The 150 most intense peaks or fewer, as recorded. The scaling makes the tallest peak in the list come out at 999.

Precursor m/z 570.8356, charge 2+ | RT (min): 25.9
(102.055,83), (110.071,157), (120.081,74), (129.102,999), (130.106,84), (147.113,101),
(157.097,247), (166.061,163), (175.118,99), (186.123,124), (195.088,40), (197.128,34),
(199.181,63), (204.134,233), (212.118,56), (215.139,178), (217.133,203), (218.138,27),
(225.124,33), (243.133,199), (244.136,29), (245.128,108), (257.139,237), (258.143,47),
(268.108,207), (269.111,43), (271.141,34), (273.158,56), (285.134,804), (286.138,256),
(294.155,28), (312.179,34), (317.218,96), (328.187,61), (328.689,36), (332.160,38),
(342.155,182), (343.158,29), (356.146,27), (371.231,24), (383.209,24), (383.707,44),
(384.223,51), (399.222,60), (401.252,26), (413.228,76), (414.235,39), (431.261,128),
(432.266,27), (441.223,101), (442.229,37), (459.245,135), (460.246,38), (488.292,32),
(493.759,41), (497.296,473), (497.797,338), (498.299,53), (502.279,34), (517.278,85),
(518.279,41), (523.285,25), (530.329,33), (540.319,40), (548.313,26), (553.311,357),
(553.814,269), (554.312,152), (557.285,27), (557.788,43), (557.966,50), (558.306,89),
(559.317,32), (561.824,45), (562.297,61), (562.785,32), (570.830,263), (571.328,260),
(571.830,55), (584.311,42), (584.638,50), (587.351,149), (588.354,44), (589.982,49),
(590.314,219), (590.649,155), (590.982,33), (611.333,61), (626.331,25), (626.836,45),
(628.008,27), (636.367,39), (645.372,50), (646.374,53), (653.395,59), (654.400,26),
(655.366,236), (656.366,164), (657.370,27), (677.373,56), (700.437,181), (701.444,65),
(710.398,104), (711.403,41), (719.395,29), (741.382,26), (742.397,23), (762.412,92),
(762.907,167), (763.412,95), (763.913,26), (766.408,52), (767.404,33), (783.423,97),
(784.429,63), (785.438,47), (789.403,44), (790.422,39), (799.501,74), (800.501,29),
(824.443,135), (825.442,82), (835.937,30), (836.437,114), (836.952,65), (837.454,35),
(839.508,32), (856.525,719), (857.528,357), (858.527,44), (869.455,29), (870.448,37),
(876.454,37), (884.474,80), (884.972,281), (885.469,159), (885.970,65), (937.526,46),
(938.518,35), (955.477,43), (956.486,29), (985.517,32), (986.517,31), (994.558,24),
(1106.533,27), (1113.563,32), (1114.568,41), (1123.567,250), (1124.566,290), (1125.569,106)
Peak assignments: immonium H at 110.071 | immonium F at 120.081 | y1-H2O at 129.102 | y1-H2O iso1 at 130.106 | y1 at 147.113 | y2-H2O at 186.123 | y2 at 204.134 | a2 at 257.139 | a2 iso1 at 258.143 | internal GVN at 271.141 | b2 at 285.134 | internal HGV at 294.155 | y3 at 317.218 | b3 at 342.155 | b3 iso1 at 343.158 | internal LGVN at 384.223 | a4 at 413.228 | a4 iso1 at 414.235 | y4 at 431.261 | y4 iso1 at 432.266 | b4 at 441.223 | b4 iso1 at 442.229 | y10^2 at 497.296 | y10^2 iso1 at 497.797 | y10^2 iso2 at 498.299 | y5 at 530.329 | precursor-H2O^2 at 561.824 | precursor^2 at 570.830 | precursor^2 iso1 at 571.328 | precursor^2 iso2 at 571.830 | y6 at 587.351 | y6 iso1 at 588.354 | b6 at 611.333 | y7 at 700.437 | y7 iso1 at 701.444 | b7 at 710.398 | b7 iso1 at 711.403 | y8 at 799.501 | y8 iso1 at 800.501 | b8 at 824.443 | b8 iso1 at 825.442 | y9 at 856.525 | y9 iso1 at 857.528 | y9 iso2 at 858.527 | b9 at 937.526
Putative IDs:
1) FHGVLGVNIGK (very likely, 90%)
Modified residues: none | Formula: C53H85N15O13 | Error: +10.1 ppm | Bonds covered: 10 of 10 | Protein match: Dihydroorotate dehydrogenase (quinone) (pyrD, B2UNA2) | Protein's organism: Akkermansia muciniphila
Probably co-isolated: GVELIPFSGKKPAGDQPVFHR (4+, m/z 570.56): b2 at 157.097 | y1 at 175.118 | b3 at 286.138 | y2 at 312.179 | b4 at 399.222 | y3 at 459.245 | y5 at 655.366 | y6 at 783.423 | y8 at 955.477 | y10 at 1123.567

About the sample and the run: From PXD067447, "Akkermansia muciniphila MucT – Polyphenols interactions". Species of origin: Akkermansia muciniphila ATCC BAA-835. Sample conditions: strain: MucT (ATCC BAA-835); material: cells; medium: basal medium; treatment: vehicle control; time: 21 h. The proteins underwent trypsin digestion. Mass spectrometer: Orbitrap Exploris 480. Fragmentation method: HCD.